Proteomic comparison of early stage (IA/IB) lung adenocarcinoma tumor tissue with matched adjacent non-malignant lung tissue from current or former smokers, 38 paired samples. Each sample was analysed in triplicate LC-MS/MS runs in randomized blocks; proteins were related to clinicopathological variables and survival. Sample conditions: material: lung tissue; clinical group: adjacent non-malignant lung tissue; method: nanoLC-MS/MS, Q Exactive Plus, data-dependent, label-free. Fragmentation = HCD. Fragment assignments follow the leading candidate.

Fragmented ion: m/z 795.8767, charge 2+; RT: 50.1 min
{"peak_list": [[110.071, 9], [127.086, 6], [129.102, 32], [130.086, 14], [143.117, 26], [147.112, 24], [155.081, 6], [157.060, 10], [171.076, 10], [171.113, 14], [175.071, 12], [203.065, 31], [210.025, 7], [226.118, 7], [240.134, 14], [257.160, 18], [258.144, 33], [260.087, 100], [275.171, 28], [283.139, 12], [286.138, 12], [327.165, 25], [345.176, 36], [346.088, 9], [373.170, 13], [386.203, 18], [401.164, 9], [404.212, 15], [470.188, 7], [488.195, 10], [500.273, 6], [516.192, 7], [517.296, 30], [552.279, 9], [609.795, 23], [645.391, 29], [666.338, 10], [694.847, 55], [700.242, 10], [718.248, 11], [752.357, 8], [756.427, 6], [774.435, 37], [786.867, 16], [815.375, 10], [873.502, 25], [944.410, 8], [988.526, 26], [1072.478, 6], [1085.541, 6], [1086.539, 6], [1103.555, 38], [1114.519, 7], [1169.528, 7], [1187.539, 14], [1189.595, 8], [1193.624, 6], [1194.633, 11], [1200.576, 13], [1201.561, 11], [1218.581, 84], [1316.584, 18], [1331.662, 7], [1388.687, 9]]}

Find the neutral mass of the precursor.
1589.739 Da, from (m/z − 1.00728) × 2.

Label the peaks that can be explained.
147.112	y1 +K
275.171	y2 +Q
404.212	y3 +E
517.296	y4 +L
645.391	y5 +K
774.435	y6 +E
873.502	y7 +V
988.526	y8 +D
1103.555	y9 +D
552.279	y9++
1218.581	y10 +D
609.795	y10++
1331.662	y11 +L
666.338	y11++
1388.687	y12 +G
694.847	y12++
752.357	y13++ +D
203.065	b2 +SD
260.087	b3 +G
373.170	b4 +L
488.195	b5 +D
718.248	b7 +DD
1187.539	b11
1316.584	b12 +E
129.102	y1-H2O
130.086	y1-NH3
257.160	y2-H2O
258.144	y2-NH3
386.203	y3-H2O
500.273	y4-NH3
756.427	y6-H2O
1085.541	y9-H2O
1200.576	y10-H2O
1201.561	y10-NH3
470.188	b5-H2O
700.242	b7-H2O
1169.528	b11-H2O
175.071	a2
345.176	a4
786.867	precursor-H2O++
143.117	int. GL-CO
171.113	int. GL
286.138	int. DGL
346.088	int. DDD
401.164	int. DGLD
1086.539	y9-H2O isotope

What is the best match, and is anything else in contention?
* SDGLDDDVEKLEQK (prob. 0.99)

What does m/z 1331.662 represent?
The ion y11 gives the peak at m/z 1331.662; it corresponds to the last 11 residues (LDDDVEKLEQK), charge 1+.

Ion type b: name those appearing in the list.
b2, b3, b4, b5, b7, b11 and b12.

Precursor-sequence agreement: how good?
Error in ppm: -2.0 (calculated m/z 795.8783).

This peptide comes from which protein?
Collagen alpha-6(VI) chain (COL6A6, A6NMZ7), residues 1303 to 1316.